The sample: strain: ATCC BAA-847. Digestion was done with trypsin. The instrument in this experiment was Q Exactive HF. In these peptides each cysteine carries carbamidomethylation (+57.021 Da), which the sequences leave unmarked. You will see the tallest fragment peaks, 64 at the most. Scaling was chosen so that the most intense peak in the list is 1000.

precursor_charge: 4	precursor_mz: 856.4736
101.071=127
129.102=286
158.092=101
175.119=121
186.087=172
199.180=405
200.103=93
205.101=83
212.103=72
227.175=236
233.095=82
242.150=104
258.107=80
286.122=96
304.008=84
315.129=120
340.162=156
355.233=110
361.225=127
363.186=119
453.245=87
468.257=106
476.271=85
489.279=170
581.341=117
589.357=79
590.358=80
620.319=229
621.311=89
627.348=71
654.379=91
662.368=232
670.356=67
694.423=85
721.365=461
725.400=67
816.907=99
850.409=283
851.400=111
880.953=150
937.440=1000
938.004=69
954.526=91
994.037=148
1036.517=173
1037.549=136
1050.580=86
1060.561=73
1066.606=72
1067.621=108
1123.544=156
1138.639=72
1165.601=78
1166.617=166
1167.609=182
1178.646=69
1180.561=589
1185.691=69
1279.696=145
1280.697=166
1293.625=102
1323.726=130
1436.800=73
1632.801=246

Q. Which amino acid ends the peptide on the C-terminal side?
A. Arginine, i.e. R.

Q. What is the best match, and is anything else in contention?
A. ILQEGIDKGIANAILIKPNQIGSVSETMQSVR, 99%

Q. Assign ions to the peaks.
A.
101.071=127 immonium Q
129.102=286 none
158.092=101 y1-NH3
175.119=121 y1
186.087=172 internal-AN
199.180=405 a2
200.103=93 none
205.101=83 internal-TM-CO
212.103=72 internal-PN
227.175=236 b2
233.095=82 internal-TM
242.150=104 internal-LQ
258.107=80 internal-QE
286.122=96 none
304.008=84 none
315.129=120 internal-QEG
340.162=156 internal-PNQ
355.233=110 b3
361.225=127 y3
363.186=119 none
453.245=87 internal-PNQI
468.257=106 internal-KPNQ
476.271=85 none
489.279=170 y4
581.341=117 none
589.357=79 none
590.358=80 none
620.319=229 y5
621.311=89 none
627.348=71 none
654.379=91 b6
662.368=232 b13 2+
670.356=67 none
694.423=85 none
721.365=461 y6
725.400=67 none
816.907=99 y15 2+
850.409=283 y7
851.400=111 none
880.953=150 y16 2+
937.440=1000 y8
938.004=69 none
954.526=91 b9
994.037=148 y18 2+
1036.517=173 y9
1037.549=136 none
1050.580=86 y19 2+
1060.561=73 none
1066.606=72 none
1067.621=108 b10
1123.544=156 y10
1138.639=72 b11
1165.601=78 none
1166.617=166 none
1167.609=182 none
1178.646=69 y22 2+
1180.561=589 y11
1185.691=69 b23-NH3 2+
1279.696=145 none
1280.697=166 none
1293.625=102 none
1323.726=130 b13
1436.800=73 b14
1632.801=246 y15